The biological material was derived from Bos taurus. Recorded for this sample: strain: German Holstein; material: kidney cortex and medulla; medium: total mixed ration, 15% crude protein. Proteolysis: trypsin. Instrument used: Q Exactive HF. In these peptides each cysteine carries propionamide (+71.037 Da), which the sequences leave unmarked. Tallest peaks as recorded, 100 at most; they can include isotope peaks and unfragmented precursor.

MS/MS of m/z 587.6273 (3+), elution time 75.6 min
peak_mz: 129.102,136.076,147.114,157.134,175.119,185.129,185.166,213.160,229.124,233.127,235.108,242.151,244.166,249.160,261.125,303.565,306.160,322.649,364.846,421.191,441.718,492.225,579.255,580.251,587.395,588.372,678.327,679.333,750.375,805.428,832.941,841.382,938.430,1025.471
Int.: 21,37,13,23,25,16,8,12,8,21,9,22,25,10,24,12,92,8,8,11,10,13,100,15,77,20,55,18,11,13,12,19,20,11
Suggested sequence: ALIQYFSPYVSADMR
Confidence: almost certain
Modified residues: none | Elemental formula: C81H121N19O23S | Theoretical neutral mass: 1759.8603 Da | Intensity explained: 66% | Cleavages seen: 10 of 14 | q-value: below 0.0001 | Neutral mass: 1759.860 Da
Ion assignments:
- 579.255: y5
- 306.160: y2
- 678.327: y6
- 136.076: imm. Y
- 175.119: y1
- 261.125: PY internal
- 157.134: a2
- 242.151: IQ internal
- 233.127: PY-CO internal
- 938.430: y8
- 841.382: y7
- 679.333: y6 iso1
- 185.129: b2
- 805.428: b7-H2O
- 492.225: y4
- 1025.471: y9
- 421.191: y3
- 235.108: FS internal